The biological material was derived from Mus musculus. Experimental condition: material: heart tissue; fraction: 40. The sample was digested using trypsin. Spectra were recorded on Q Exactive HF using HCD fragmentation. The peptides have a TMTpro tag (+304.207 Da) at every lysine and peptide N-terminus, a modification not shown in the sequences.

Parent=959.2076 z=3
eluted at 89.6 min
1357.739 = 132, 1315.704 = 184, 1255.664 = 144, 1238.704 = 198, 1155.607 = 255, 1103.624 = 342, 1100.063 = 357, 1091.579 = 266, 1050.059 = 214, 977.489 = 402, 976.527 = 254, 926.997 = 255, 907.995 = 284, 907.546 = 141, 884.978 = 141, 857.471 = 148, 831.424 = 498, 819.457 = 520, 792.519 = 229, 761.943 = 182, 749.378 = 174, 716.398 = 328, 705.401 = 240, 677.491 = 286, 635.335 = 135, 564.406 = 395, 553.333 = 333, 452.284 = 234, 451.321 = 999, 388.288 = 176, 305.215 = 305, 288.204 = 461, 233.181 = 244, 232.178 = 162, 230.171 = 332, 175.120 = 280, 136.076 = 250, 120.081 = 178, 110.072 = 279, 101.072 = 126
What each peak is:
mz,ion
305.215,cleaved tag
451.321,y1
564.406,y2
635.335,b3
677.491,y3
705.401,b7(2+)
749.378,b4
761.943,b8(2+)
792.519,y4
819.457,b9(2+)
884.978,b10(2+)
907.546,y5
976.527,b12-NH3(2+)
977.489,b6
1100.063,b14(2+)
1238.704,y8
Candidates, best first:
1) SNENLDKIDMSLDDIIK (prob. 99%)
Modified residues: only the fixed ones; Theoretical neutral mass: 2874.5830 Da; Error: +6.2 ppm; Taxon: Mus musculus; Stretches of unproven order: S1-E3, L5-D6, S11-L12